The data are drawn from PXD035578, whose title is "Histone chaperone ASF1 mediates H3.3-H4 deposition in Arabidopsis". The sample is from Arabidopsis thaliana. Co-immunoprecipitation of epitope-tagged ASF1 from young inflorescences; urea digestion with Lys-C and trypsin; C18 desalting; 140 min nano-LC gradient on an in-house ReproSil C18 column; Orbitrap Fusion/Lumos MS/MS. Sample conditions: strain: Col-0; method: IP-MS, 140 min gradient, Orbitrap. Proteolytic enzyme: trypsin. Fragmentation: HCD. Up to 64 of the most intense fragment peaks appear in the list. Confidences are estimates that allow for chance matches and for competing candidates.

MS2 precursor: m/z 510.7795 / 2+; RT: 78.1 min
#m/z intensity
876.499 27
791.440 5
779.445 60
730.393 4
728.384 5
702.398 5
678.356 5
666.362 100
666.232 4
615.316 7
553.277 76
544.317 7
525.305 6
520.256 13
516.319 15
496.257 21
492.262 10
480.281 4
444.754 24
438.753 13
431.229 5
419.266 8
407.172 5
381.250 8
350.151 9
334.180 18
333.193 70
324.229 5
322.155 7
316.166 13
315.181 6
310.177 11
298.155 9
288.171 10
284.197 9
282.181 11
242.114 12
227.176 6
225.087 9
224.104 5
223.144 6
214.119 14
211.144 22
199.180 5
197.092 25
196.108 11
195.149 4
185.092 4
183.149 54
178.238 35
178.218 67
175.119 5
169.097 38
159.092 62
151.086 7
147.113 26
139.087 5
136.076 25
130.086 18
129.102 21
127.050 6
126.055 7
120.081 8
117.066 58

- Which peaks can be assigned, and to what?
  - 147.113: y1 +K
- 333.193: y2 +W
- 496.257: y3 +Y
- 553.277: y4 +G
- 666.362: y5 +L
- 779.445: y6 +I
- 876.499: y7 +P
- 438.753: y7^2
- 242.114: b2 +[Carbamidomethyl]-SP
- 525.305: b5 +ILG
- 129.102: y1-H2O
- 130.086: y1-NH3
- 315.181: y2-H2O
- 316.166: y2-NH3
- 224.104: b2-H2O
- 117.066: a1
- 214.119: a2
- 183.149: internal PI-CO
- 199.180: internal IL-CO
- 211.144: internal PI
- 227.176: internal IL
- 284.197: internal ILG
- 322.155: internal YW-CO
- 324.229: internal PIL
- 350.151: internal YW
- 381.250: internal PILG
- 407.172: internal GYW
- 520.256: internal LGYW
- 544.317: internal PILGY
- 730.393: internal PILGYW
- 136.076: immonium Y
- 159.092: immonium W

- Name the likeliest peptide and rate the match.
  [Carbamidomethyl]-SPILGYWK
Estimated confidence: 90%
Also possible: none close